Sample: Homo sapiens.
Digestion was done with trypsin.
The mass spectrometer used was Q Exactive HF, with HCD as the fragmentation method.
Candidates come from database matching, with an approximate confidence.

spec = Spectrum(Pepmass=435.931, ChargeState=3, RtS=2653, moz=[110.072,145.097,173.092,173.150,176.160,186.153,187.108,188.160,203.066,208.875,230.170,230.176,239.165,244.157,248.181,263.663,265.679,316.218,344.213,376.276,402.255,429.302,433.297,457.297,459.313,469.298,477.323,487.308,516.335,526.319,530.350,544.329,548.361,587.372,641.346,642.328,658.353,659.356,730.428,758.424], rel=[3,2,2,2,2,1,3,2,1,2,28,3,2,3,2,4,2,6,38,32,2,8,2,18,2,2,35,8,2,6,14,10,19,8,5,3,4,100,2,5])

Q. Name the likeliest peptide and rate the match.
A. [TMT6plex]-NLSDVATK[TMT6plex] (prob. 99%)

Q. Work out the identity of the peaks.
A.
659.36  b4+
344.21  b1+
477.32  y2+
376.28  y1+
230.17  tag ion
548.36  y3+
457.30  b2+
530.35  y3-H2O+
544.33  b3+
429.30  a2+
316.22  a1+
526.32  b3-H2O+
758.42  b5+
641.35  b4-H2O+
642.33  b4-NH3+
730.43  a5+
459.31  y2-H2O+
516.34  a3+
145.10  internal AT-CO
239.17  y2++
265.68  y3-H2O++
173.09  internal AT
203.07  internal SD

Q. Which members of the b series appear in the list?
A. b1, b2, b3, b4 and b5.

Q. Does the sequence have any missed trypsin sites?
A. No, none.